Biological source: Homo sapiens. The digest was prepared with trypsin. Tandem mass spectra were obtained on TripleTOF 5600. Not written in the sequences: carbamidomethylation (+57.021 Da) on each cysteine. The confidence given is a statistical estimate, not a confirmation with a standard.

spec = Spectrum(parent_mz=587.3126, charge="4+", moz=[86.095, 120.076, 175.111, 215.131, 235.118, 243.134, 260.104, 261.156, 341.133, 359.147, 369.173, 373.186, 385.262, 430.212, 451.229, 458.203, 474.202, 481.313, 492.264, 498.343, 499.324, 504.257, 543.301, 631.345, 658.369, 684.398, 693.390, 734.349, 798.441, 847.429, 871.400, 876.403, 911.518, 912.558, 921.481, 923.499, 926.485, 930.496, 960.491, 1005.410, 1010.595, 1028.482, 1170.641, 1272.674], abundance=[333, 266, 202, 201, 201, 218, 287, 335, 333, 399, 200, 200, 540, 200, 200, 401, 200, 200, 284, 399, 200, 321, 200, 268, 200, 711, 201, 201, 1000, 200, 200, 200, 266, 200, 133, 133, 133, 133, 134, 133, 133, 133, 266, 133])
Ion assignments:
86.095  imm. L/I
243.134  int(LE)
260.104  int(CV)
261.156  b2
373.186  int(CVL)
385.262  y3
458.203  int(PTCV)
481.313  y4-NH3
498.343  y4
631.345  b5
684.398  y6
798.441  y7
847.429  b7-H2O
911.518  y8
1010.595  y9
1170.641  y10
Shortlist: {"LFLEQFSIPTCVLNGELPLR": "fairly confident"}
Mods: only the fixed ones
Formula: C108H172N26O30S
Precursor error: -10.2 ppm
Cleavages seen: 9 of 19
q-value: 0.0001
Protein's organism: Homo sapiens
Measured neutral mass: 2345.221 Da
Order not shown by the fragments: L1-F2, L3-Q5, F6-T10, G15-E16, P18-R20